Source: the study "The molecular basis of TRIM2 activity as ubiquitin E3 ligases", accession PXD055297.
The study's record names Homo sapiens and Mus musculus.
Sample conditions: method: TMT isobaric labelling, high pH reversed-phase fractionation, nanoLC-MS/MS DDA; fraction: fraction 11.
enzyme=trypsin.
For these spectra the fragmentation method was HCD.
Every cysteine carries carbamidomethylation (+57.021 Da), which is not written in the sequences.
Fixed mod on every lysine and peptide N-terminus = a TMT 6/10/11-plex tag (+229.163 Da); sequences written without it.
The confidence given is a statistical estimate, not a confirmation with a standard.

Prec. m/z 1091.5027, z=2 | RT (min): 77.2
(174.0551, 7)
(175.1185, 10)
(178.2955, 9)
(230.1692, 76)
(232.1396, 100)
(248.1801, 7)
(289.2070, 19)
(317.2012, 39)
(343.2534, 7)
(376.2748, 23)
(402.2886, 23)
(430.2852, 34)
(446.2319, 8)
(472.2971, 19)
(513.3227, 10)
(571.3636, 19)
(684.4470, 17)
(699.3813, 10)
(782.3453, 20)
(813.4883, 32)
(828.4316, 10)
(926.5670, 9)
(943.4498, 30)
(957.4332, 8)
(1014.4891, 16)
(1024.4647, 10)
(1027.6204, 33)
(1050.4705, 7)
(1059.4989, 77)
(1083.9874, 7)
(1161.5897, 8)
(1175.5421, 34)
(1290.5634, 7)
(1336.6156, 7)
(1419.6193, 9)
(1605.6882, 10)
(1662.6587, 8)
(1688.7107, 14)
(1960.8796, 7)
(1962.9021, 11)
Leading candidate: SLM(+15.99)GEEDAFSAW(+3.99)YVDGR [probable]
Modified residues: oxidation on M3 and oxidation to kynurenine on W12; Molecular formula: C92[13C]4H141N22[15N]O33S; Backbone bonds with an ion: 10 of 16; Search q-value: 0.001; From protein: Sodium-coupled neutral amino acid symporter 1 (Slc38a1, Q8K2P7); Residues: 179-195; Residues the ladder does not order: G4-E5, A8-F9, S10-Y13, V14-D15
What each peak is:
ion	m/z
y1	175.1185
cleaved tag	230.1692
y2	232.1396
a1	289.2070
b1	317.2012
a2	402.2886
b2	430.2852
y4	446.2319
b3-CH4SO	513.3227
b5-CH4SO	699.3813
y6-NH3	782.3453
b6-CH4SO	828.4316
b7-CH4SO	943.4498
y8	957.4332
b8-CH4SO	1014.4891
parent-CH4SO^2	1059.4989
y10	1175.5421
y11	1290.5634
y12	1419.6193
y14	1605.6882
y15-CH4SO	1688.7107